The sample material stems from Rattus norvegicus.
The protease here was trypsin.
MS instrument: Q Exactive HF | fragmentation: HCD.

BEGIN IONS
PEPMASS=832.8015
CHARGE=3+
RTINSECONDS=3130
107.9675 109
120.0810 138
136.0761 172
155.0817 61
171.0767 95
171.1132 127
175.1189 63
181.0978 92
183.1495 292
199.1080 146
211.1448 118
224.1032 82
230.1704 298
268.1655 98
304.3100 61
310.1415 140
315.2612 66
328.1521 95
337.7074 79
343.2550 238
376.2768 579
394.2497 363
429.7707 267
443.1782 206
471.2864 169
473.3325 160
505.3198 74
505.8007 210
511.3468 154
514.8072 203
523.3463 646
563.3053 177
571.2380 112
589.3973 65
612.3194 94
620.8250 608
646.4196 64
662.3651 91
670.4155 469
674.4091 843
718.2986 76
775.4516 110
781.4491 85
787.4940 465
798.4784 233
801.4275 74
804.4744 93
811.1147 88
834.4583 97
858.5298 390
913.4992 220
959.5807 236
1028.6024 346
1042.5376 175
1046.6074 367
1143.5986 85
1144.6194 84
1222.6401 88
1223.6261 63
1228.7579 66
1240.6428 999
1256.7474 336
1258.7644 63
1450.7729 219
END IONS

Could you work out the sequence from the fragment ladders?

In neutral form, the 3+ precursor at m/z 832.8015 has a mass of 2495.383 Da.

y series, reading in from the C-terminus, initial value water plus a proton (19.018):
y1 376.2768: +357.2590 = K(+229.16)
y2 523.3463: +147.0695 = F
y3 670.4155: +147.0692 = F
y4 798.4784: +128.0629 = Q
y5 913.4992: +115.0208 = D
y6 1042.5376: +129.0384 = E
y7 1143.5986: +101.0610 = T
y8 1240.6428: +97.0442 = P
y10 1450.7729: +210.1301 = a gap consistent with L/I + P
What is left from the last y ion to MH+: 1045.62 = a stretch that the mass alone does not identify

Reading the b ions from the N-terminus, with a proton (1.007) as the start:
b1 343.2550: +342.2477 = L/I with the terminal +229.16
b3 511.3468: +168.0918 = a gap consistent with A + P
b4 674.4091: +163.0623 = Y
b5 787.4940: +113.0849 = L/I
b6 858.5298: +71.0358 = A
b7 959.5807: +101.0509 = T
b8 1046.6074: +87.0267 = S
b10 1256.7474: +210.1400 = a gap consistent with L/I + P

Together the steps give [TMT6plex]-L<168.0918>YLATS<210.1400>PTEDQFFK[TMT6plex], with each open stretch written as its mass. Each L may be isoleucine.

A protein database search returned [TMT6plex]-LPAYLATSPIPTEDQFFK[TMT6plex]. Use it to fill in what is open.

- PA: calculated 168.090, observed 168.0918
- PI: calculated 210.137, observed 210.1400
Peptide mass: 2495.372 Da (calculated).

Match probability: 99%
Peak annotations: y1 376.2768 | y2 523.3463 | y3 670.4155 | y4 798.4784 | y5 913.4992 | y6 1042.5376 | y7 1143.5986 | y8 1240.6428 | y8++ 620.8250 | y10 1450.7729 | b1 343.2550 | b3 511.3468 | b4 674.4091 | b5 787.4940 | b6 858.5298 | b7 959.5807 | b8 1046.6074 | b10 1256.7474 | y4-NH3 781.4491 | y8-H2O 1222.6401 | y8-NH3 1223.6261 | b8-H2O 1028.6024 | a1 315.2612 | a10 1228.7579 | int(PT-CO) 171.1132 | int(PT-H2O) 181.0978 | int(PI-CO) 183.1495 | int(PT) 199.1080 | int(PI) 211.1448 | int(PTE-H2O) 310.1415 | int(PTE) 328.1521 | int(PTED) 443.1782 | int(PTEDQ) 571.2380 | immonium F 120.0810 | immonium Y 136.0761 | tag ion 230.1704